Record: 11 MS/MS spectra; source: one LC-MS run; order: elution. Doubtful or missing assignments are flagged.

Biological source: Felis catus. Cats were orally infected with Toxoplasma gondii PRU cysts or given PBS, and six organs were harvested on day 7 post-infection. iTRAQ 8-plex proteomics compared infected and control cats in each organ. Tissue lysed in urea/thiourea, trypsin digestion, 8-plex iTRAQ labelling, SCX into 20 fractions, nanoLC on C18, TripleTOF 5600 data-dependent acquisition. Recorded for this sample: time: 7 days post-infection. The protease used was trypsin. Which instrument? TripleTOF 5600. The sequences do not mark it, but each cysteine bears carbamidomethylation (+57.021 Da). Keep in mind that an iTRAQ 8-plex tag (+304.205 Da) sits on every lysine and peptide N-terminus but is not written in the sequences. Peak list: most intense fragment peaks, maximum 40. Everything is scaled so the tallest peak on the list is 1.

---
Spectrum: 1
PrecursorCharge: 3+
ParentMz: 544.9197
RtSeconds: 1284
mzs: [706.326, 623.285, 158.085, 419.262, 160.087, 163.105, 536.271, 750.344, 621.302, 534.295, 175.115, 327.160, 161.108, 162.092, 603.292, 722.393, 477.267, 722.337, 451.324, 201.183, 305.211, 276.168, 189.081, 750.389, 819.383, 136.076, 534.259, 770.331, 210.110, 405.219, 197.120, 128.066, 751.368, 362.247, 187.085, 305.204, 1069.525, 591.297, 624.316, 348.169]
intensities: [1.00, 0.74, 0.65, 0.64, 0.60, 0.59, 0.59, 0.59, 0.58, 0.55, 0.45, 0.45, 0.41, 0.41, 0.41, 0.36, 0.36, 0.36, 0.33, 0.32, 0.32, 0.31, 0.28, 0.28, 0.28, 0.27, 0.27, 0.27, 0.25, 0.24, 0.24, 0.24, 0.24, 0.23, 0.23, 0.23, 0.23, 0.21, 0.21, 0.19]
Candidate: NDSEIM[Oxidation]SMETR
Confidence: 60%
Fragment matches:
276.168: y2
405.219: y3
623.285: y5
770.331: y6
419.262: b1
534.295: b2
750.344: b4
706.326: y6-CH4SO
603.292: b3-H2O

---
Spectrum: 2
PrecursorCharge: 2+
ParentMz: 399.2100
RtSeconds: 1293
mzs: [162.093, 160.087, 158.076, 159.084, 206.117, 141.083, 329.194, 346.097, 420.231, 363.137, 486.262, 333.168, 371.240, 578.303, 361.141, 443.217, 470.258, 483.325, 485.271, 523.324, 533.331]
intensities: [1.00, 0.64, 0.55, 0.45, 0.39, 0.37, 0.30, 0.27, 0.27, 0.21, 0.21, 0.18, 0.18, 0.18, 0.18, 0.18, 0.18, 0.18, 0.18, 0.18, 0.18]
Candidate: unknown

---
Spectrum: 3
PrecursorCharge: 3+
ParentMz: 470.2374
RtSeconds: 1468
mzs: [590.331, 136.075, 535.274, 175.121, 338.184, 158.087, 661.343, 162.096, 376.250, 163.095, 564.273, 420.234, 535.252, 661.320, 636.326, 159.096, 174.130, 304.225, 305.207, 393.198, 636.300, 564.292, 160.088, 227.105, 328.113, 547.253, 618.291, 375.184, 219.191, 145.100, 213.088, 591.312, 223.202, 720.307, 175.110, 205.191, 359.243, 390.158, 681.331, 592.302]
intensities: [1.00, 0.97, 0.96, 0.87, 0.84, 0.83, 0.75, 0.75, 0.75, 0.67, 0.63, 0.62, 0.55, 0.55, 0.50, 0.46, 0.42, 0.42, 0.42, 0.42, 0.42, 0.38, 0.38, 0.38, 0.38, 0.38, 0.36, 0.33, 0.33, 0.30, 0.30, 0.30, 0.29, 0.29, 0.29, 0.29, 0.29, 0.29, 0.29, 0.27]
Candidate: AVDVPDDMSR
Confidence: 35%
Fragment matches:
175.121: y1
393.198: y3
720.307: y6
376.250: b1
375.184: y3-H2O

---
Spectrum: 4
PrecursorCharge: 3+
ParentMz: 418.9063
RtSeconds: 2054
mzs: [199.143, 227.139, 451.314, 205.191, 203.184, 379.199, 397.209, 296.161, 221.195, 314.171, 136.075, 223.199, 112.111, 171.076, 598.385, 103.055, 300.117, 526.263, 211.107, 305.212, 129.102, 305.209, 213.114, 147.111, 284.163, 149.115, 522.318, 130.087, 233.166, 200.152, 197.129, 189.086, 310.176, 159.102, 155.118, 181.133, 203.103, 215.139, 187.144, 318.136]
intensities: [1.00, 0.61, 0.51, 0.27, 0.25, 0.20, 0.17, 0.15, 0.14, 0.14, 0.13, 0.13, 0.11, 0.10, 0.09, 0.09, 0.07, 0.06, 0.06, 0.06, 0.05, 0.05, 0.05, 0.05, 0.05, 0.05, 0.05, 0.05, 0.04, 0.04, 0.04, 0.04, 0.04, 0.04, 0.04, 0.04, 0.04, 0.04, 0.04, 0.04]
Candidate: unidentified

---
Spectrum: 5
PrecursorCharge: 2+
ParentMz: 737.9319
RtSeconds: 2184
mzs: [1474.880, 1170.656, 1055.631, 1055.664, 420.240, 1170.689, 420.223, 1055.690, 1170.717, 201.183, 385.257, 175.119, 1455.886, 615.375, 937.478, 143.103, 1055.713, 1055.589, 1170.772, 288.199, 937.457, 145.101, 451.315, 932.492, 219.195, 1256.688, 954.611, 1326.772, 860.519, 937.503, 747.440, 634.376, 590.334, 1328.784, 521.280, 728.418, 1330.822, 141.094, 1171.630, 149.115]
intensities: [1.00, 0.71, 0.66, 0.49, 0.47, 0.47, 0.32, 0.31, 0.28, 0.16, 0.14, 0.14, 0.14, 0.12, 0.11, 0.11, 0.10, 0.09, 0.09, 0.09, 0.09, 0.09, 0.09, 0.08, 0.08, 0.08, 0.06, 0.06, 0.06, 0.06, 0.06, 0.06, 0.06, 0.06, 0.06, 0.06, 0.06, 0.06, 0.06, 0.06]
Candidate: DTFSKIR
Confidence: 50%
Fragment matches:
175.119: y1
288.199: y2
954.611: y5
1055.664: y6
420.240: b1
521.280: b2
1170.656: b5-NH3
1474.880: precursor

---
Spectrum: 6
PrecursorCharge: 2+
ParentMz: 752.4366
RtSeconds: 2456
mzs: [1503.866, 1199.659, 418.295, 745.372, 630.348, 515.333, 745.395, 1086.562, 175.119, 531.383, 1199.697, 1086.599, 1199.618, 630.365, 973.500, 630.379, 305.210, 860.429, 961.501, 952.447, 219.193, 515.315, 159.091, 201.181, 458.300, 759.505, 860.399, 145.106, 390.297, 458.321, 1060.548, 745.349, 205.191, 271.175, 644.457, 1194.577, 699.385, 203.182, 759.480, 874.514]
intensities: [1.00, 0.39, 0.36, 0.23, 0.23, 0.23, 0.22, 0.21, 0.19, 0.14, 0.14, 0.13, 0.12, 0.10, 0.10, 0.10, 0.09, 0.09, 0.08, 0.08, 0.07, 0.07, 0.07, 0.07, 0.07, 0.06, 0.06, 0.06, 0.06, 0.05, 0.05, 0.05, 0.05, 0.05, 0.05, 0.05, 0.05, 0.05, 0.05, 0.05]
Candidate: LLIQNISNER
Confidence: 65%
Fragment matches:
175.119: y1
860.429: y7
973.500: y8
1086.599: y9
418.295: b1
531.383: b2
644.457: b3
390.297: a1

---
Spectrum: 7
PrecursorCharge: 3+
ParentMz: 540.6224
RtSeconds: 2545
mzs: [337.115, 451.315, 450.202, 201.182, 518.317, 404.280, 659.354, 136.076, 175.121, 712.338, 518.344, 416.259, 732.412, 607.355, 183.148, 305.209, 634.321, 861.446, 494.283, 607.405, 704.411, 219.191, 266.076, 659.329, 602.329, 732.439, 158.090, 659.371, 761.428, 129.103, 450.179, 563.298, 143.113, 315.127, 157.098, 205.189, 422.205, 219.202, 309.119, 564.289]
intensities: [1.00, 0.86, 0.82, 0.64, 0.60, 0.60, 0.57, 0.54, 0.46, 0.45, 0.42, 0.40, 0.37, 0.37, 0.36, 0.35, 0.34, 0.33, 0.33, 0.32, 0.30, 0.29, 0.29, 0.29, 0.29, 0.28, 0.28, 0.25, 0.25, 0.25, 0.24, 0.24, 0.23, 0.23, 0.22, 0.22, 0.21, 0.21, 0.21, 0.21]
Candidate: YEDFGPLFTAR
Confidence: 80%
Fragment matches:
175.121: y1
607.355: y5
704.411: y6
761.428: y7
712.338: b3
158.090: y1-NH3
136.076: imm. Y

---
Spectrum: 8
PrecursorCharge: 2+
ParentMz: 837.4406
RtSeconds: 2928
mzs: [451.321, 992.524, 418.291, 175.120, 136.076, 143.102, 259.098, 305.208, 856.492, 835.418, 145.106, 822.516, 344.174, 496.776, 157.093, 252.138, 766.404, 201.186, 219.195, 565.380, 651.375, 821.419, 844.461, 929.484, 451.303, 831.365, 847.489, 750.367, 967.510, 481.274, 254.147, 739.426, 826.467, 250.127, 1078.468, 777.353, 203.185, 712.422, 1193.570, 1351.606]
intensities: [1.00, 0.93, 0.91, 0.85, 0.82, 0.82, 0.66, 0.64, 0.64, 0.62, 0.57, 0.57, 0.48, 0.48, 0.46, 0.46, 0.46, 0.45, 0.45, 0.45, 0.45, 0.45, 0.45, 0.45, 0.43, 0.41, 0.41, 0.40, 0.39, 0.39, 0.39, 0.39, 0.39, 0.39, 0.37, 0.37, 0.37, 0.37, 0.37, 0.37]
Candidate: no reliable match

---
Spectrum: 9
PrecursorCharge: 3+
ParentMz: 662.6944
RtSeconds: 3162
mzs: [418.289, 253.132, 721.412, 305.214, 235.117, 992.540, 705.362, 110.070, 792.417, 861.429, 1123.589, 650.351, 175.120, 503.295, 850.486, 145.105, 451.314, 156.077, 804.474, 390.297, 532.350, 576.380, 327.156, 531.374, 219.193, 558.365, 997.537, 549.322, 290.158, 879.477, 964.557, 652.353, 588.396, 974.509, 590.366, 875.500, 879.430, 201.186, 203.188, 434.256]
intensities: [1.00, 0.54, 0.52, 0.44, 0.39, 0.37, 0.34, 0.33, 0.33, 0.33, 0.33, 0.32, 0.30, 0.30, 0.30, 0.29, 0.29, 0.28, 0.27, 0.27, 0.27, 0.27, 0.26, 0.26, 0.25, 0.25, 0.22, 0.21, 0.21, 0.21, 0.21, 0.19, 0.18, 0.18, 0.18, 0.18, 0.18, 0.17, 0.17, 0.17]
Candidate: GITVENAFSLFSAAVR
Confidence: 65%
Fragment matches:
175.120: y1
503.295: y5
650.351: y6
850.486: y8
997.537: y9
804.474: b5
558.365: b3-H2O
305.214: whole tag

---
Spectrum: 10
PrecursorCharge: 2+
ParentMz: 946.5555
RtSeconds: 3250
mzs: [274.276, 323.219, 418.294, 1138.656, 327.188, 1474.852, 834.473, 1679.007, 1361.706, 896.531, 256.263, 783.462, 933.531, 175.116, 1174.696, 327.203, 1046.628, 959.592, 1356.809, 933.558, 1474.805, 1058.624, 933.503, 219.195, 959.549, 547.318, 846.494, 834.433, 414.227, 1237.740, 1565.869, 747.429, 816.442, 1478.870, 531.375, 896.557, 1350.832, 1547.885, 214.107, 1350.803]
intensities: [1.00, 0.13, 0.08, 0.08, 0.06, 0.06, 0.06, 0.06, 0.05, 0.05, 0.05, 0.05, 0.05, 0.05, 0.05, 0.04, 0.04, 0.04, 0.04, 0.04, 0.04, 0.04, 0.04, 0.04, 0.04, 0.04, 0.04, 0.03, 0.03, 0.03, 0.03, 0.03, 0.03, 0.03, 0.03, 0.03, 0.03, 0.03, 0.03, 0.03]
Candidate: unknown

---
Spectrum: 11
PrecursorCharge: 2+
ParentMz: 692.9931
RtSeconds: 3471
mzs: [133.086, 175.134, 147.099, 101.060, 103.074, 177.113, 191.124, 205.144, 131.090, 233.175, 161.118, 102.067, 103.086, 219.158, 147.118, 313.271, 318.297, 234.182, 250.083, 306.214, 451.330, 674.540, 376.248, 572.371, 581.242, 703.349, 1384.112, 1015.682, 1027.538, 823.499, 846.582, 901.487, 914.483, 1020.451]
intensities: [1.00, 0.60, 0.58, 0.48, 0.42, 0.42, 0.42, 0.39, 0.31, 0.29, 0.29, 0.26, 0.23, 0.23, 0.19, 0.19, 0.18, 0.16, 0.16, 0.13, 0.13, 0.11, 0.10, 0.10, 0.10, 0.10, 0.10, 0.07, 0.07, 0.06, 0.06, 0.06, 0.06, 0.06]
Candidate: unknown